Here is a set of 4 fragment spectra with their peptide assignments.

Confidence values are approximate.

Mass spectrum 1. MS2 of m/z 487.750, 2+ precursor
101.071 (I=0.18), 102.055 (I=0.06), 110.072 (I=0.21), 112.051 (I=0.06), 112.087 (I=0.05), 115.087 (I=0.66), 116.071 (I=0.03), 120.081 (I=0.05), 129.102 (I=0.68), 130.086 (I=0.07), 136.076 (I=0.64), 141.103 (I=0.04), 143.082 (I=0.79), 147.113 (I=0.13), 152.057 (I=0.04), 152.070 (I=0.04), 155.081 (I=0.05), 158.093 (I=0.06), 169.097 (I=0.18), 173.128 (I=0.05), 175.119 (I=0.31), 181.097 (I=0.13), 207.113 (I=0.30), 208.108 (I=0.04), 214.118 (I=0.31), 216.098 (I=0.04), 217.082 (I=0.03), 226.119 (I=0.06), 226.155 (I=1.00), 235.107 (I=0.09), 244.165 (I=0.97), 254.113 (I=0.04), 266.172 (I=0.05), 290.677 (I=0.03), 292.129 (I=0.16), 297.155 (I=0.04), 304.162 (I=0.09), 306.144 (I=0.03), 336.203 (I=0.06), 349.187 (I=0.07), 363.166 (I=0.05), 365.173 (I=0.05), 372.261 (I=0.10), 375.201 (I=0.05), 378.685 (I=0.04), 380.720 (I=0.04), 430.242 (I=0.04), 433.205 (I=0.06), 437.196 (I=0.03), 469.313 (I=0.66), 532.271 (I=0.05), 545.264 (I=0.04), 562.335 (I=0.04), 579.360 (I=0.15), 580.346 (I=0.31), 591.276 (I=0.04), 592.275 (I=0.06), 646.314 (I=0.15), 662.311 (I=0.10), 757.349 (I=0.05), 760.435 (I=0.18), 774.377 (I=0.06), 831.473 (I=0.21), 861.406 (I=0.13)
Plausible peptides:
- LSQNVEER [90%]
Monoisotopic mass: 973.4829 Da
Cleavages seen: 7 of 7
Interpreted peaks:
101.071 (I=0.18) = Q immonium, 102.055 (I=0.06) = E immonium, 110.072 (I=0.21) = n/a, 112.051 (I=0.06) = n/a, 112.087 (I=0.05) = R-17 immonium, 115.087 (I=0.66) = n/a, 116.071 (I=0.03) = n/a, 120.081 (I=0.05) = n/a, 129.102 (I=0.68) = n/a, 130.086 (I=0.07) = n/a, 136.076 (I=0.64) = n/a, 141.103 (I=0.04) = n/a, 143.082 (I=0.79) = n/a, 147.113 (I=0.13) = n/a, 152.057 (I=0.04) = n/a, 152.070 (I=0.04) = n/a, 155.081 (I=0.05) = n/a, 158.093 (I=0.06) = y1-17, 169.097 (I=0.18) = n/a, 173.128 (I=0.05) = a2, 175.119 (I=0.31) = y1, 181.097 (I=0.13) = n/a, 207.113 (I=0.30) = n/a, 208.108 (I=0.04) = n/a, 214.118 (I=0.31) = n/a, 216.098 (I=0.04) = n/a, 217.082 (I=0.03) = n/a, 226.119 (I=0.06) = n/a, 226.155 (I=1.00) = n/a, 235.107 (I=0.09) = n/a, 244.165 (I=0.97) = n/a, 254.113 (I=0.04) = n/a, 266.172 (I=0.05) = n/a, 290.677 (I=0.03) = n/a, 292.129 (I=0.16) = n/a, 297.155 (I=0.04) = n/a, 304.162 (I=0.09) = y2, 306.144 (I=0.03) = n/a, 336.203 (I=0.06) = n/a, 349.187 (I=0.07) = n/a, 363.166 (I=0.05) = n/a, 365.173 (I=0.05) = n/a, 372.261 (I=0.10) = n/a, 375.201 (I=0.05) = n/a, 378.685 (I=0.04) = y6-18^2, 380.720 (I=0.04) = n/a, 430.242 (I=0.04) = n/a, 433.205 (I=0.06) = y3, 437.196 (I=0.03) = n/a, 469.313 (I=0.66) = n/a, 532.271 (I=0.05) = y4, 545.264 (I=0.04) = n/a, 562.335 (I=0.04) = n/a, 579.360 (I=0.15) = n/a, 580.346 (I=0.31) = n/a, 591.276 (I=0.04) = n/a, 592.275 (I=0.06) = n/a, 646.314 (I=0.15) = y5, 662.311 (I=0.10) = n/a, 757.349 (I=0.05) = y6-17, 760.435 (I=0.18) = n/a, 774.377 (I=0.06) = y6, 831.473 (I=0.21) = n/a, 861.406 (I=0.13) = y7

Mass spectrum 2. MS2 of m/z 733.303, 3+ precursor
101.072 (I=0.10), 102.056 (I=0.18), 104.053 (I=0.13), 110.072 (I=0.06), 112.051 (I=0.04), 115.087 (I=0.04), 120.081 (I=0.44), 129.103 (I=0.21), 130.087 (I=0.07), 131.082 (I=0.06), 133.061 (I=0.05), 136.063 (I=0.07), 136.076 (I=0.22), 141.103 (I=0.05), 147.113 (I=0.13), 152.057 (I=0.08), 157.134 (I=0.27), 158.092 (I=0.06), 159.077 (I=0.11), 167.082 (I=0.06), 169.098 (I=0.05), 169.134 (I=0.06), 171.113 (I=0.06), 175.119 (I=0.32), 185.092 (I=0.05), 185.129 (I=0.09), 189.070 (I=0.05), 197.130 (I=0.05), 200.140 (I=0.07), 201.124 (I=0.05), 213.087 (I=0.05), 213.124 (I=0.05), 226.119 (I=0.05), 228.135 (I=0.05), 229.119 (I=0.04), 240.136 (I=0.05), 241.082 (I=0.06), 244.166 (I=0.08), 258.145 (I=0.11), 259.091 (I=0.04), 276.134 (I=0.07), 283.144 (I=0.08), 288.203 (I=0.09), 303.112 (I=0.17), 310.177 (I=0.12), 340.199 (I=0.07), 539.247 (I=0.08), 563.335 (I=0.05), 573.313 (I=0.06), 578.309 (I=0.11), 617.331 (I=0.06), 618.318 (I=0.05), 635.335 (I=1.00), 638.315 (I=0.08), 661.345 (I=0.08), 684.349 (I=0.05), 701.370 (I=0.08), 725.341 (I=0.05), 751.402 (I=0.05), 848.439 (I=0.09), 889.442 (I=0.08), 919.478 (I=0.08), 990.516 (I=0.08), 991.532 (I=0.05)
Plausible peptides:
- MGNIDGSFQQS(+79.97)PMM(+15.99)GFQAR [85%]
Monoisotopic mass: 2196.8792 Da
Cleavages seen: 5 of 18
Interpreted peaks:
101.072 (I=0.10) = Q immonium, 102.056 (I=0.18) = n/a, 104.053 (I=0.13) = M immonium, 110.072 (I=0.06) = n/a, 112.051 (I=0.04) = n/a, 115.087 (I=0.04) = n/a, 120.081 (I=0.44) = F immonium, 129.103 (I=0.21) = n/a, 130.087 (I=0.07) = n/a, 131.082 (I=0.06) = n/a, 133.061 (I=0.05) = n/a, 136.063 (I=0.07) = n/a, 136.076 (I=0.22) = n/a, 141.103 (I=0.05) = n/a, 147.113 (I=0.13) = n/a, 152.057 (I=0.08) = n/a, 157.134 (I=0.27) = n/a, 158.092 (I=0.06) = y1-17, 159.077 (I=0.11) = n/a, 167.082 (I=0.06) = n/a, 169.098 (I=0.05) = n/a, 169.134 (I=0.06) = n/a, 171.113 (I=0.06) = n/a, 175.119 (I=0.32) = y1, 185.092 (I=0.05) = n/a, 185.129 (I=0.09) = n/a, 189.070 (I=0.05) = b2, 197.130 (I=0.05) = n/a, 200.140 (I=0.07) = n/a, 201.124 (I=0.05) = n/a, 213.087 (I=0.05) = n/a, 213.124 (I=0.05) = n/a, 226.119 (I=0.05) = n/a, 228.135 (I=0.05) = n/a, 229.119 (I=0.04) = n/a, 240.136 (I=0.05) = n/a, 241.082 (I=0.06) = n/a, 244.166 (I=0.08) = n/a, 258.145 (I=0.11) = n/a, 259.091 (I=0.04) = n/a, 276.134 (I=0.07) = n/a, 283.144 (I=0.08) = n/a, 288.203 (I=0.09) = n/a, 303.112 (I=0.17) = b3, 310.177 (I=0.12) = n/a, 340.199 (I=0.07) = n/a, 539.247 (I=0.08) = n/a, 563.335 (I=0.05) = n/a, 573.313 (I=0.06) = n/a, 578.309 (I=0.11) = y5, 617.331 (I=0.06) = n/a, 618.318 (I=0.05) = n/a, 635.335 (I=1.00) = n/a, 638.315 (I=0.08) = n/a, 661.345 (I=0.08) = y6-64, 684.349 (I=0.05) = n/a, 701.370 (I=0.08) = n/a, 725.341 (I=0.05) = y6, 751.402 (I=0.05) = n/a, 848.439 (I=0.09) = n/a, 889.442 (I=0.08) = y8-64, 919.478 (I=0.08) = n/a, 990.516 (I=0.08) = n/a, 991.532 (I=0.05) = n/a

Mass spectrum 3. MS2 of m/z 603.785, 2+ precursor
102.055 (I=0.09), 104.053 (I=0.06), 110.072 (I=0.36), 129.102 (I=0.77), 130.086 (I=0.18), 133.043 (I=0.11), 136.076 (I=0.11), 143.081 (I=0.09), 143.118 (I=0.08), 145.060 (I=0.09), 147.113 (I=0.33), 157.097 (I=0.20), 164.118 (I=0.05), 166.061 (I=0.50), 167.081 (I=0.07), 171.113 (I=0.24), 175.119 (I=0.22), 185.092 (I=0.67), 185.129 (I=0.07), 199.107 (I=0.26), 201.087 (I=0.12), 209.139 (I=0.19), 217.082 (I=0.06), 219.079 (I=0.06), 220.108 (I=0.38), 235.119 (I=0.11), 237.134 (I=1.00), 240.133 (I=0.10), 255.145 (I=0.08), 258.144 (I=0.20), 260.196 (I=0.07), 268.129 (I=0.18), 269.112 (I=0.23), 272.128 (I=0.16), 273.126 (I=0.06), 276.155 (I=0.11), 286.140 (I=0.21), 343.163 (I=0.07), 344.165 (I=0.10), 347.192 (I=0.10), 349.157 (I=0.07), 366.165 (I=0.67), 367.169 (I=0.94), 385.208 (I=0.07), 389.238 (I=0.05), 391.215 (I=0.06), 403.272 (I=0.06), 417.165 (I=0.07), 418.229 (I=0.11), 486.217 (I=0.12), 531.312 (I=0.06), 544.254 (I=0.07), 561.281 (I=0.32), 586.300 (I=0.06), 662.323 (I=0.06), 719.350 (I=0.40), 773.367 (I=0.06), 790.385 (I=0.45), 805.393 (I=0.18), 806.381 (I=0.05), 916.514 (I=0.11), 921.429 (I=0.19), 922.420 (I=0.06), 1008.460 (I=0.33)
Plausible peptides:
- TPSMAGTPASMR [99%]
Monoisotopic mass: 1205.5533 Da
Cleavages seen: 7 of 11
Interpreted peaks:
102.055 (I=0.09) = n/a, 104.053 (I=0.06) = M immonium, 110.072 (I=0.36) = n/a, 129.102 (I=0.77) = n/a, 130.086 (I=0.18) = n/a, 133.043 (I=0.11) = n/a, 136.076 (I=0.11) = n/a, 143.081 (I=0.09) = n/a, 143.118 (I=0.08) = n/a, 145.060 (I=0.09) = n/a, 147.113 (I=0.33) = n/a, 157.097 (I=0.20) = n/a, 164.118 (I=0.05) = n/a, 166.061 (I=0.50) = n/a, 167.081 (I=0.07) = n/a, 171.113 (I=0.24) = a2, 175.119 (I=0.22) = y1, 185.092 (I=0.67) = n/a, 185.129 (I=0.07) = n/a, 199.107 (I=0.26) = b2, 201.087 (I=0.12) = n/a, 209.139 (I=0.19) = n/a, 217.082 (I=0.06) = n/a, 219.079 (I=0.06) = n/a, 220.108 (I=0.38) = n/a, 235.119 (I=0.11) = n/a, 237.134 (I=1.00) = n/a, 240.133 (I=0.10) = n/a, 255.145 (I=0.08) = n/a, 258.144 (I=0.20) = a3, 260.196 (I=0.07) = n/a, 268.129 (I=0.18) = b3-18, 269.112 (I=0.23) = n/a, 272.128 (I=0.16) = n/a, 273.126 (I=0.06) = n/a, 276.155 (I=0.11) = n/a, 286.140 (I=0.21) = b3, 343.163 (I=0.07) = n/a, 344.165 (I=0.10) = n/a, 347.192 (I=0.10) = n/a, 349.157 (I=0.07) = n/a, 366.165 (I=0.67) = n/a, 367.169 (I=0.94) = n/a, 385.208 (I=0.07) = n/a, 389.238 (I=0.05) = n/a, 391.215 (I=0.06) = n/a, 403.272 (I=0.06) = n/a, 417.165 (I=0.07) = n/a, 418.229 (I=0.11) = n/a, 486.217 (I=0.12) = n/a, 531.312 (I=0.06) = n/a, 544.254 (I=0.07) = y5-17, 561.281 (I=0.32) = y5, 586.300 (I=0.06) = n/a, 662.323 (I=0.06) = y6, 719.350 (I=0.40) = y7, 773.367 (I=0.06) = y8-17, 790.385 (I=0.45) = y8, 805.393 (I=0.18) = n/a, 806.381 (I=0.05) = n/a, 916.514 (I=0.11) = n/a, 921.429 (I=0.19) = y9, 922.420 (I=0.06) = n/a, 1008.460 (I=0.33) = y10

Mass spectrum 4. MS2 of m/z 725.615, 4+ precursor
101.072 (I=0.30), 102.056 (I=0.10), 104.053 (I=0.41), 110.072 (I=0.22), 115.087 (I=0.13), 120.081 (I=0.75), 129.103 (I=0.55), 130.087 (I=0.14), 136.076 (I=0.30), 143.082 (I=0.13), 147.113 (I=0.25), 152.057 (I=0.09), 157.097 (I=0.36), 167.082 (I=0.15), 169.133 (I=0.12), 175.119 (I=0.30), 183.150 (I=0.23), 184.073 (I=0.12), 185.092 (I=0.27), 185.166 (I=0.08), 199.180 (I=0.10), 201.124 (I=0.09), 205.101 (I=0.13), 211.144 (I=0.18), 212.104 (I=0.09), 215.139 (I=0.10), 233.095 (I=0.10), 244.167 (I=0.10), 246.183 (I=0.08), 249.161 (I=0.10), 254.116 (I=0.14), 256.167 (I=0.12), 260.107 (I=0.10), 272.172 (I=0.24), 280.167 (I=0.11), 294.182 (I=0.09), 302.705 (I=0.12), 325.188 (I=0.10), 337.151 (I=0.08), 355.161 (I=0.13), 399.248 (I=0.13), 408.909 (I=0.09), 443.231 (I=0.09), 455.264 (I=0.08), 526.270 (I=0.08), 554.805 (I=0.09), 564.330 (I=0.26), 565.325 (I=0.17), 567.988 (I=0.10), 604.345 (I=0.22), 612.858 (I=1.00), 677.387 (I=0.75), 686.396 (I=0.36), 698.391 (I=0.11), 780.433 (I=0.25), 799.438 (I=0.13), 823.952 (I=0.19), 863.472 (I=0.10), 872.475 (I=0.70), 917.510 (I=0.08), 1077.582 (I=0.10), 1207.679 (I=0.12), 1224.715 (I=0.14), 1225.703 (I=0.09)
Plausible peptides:
- AALYS(+79.97)PITMQPSSTFPPISTITSRPR [95%]
- AALYSPIT(+79.97)MQPSSTFPPISTITSRPR [5%]
Too few site-determining ions to place the modification firmly.
Monoisotopic mass: 2898.4351 Da
Cleavages seen: 11 of 25
Interpreted peaks for the first candidate:
101.072 (I=0.30) = Q immonium, 102.056 (I=0.10) = n/a, 104.053 (I=0.41) = M immonium, 110.072 (I=0.22) = n/a, 115.087 (I=0.13) = a2, 120.081 (I=0.75) = F immonium, 129.103 (I=0.55) = n/a, 130.087 (I=0.14) = n/a, 136.076 (I=0.30) = Y immonium, 143.082 (I=0.13) = b2, 147.113 (I=0.25) = n/a, 152.057 (I=0.09) = n/a, 157.097 (I=0.36) = internal PS-28, 167.082 (I=0.15) = internal PS-18, 169.133 (I=0.12) = n/a, 175.119 (I=0.30) = y1, 183.150 (I=0.23) = internal PI-28, 184.073 (I=0.12) = n/a, 185.092 (I=0.27) = internal PS, 185.166 (I=0.08) = n/a, 199.180 (I=0.10) = n/a, 201.124 (I=0.09) = internal IS, 205.101 (I=0.13) = internal TM-28, 211.144 (I=0.18) = internal PI, 212.104 (I=0.09) = n/a, 215.139 (I=0.10) = internal IT, 233.095 (I=0.10) = internal TM, 244.167 (I=0.10) = n/a, 246.183 (I=0.08) = n/a, 249.161 (I=0.10) = n/a, 254.116 (I=0.14) = n/a, 256.167 (I=0.12) = b3, 260.107 (I=0.10) = internal MQ, 272.172 (I=0.24) = y2, 280.167 (I=0.11) = n/a, 294.182 (I=0.09) = n/a, 302.705 (I=0.12) = n/a, 325.188 (I=0.10) = n/a, 337.151 (I=0.08) = n/a, 355.161 (I=0.13) = n/a, 399.248 (I=0.13) = n/a, 408.909 (I=0.09) = y11^3, 443.231 (I=0.09) = internal PITM, 455.264 (I=0.08) = internal FPPI, 526.270 (I=0.08) = n/a, 554.805 (I=0.09) = n/a, 564.330 (I=0.26) = y10^2, 565.325 (I=0.17) = n/a, 567.988 (I=0.10) = n/a, 604.345 (I=0.22) = y11-17^2, 612.858 (I=1.00) = y11^2, 677.387 (I=0.75) = y12-18^2, 686.396 (I=0.36) = y12^2, 698.391 (I=0.11) = b7-98, 780.433 (I=0.25) = y14^2, 799.438 (I=0.13) = b8-98, 823.952 (I=0.19) = y15^2, 863.472 (I=0.10) = y16-18^2, 872.475 (I=0.70) = y16^2, 917.510 (I=0.08) = y8, 1077.582 (I=0.10) = n/a, 1207.679 (I=0.12) = y11-17, 1224.715 (I=0.14) = y11, 1225.703 (I=0.09) = n/a

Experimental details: This one is from Neurospora crassa. Cleavage enzyme: trypsin. The spectra were recorded on Q Exactive.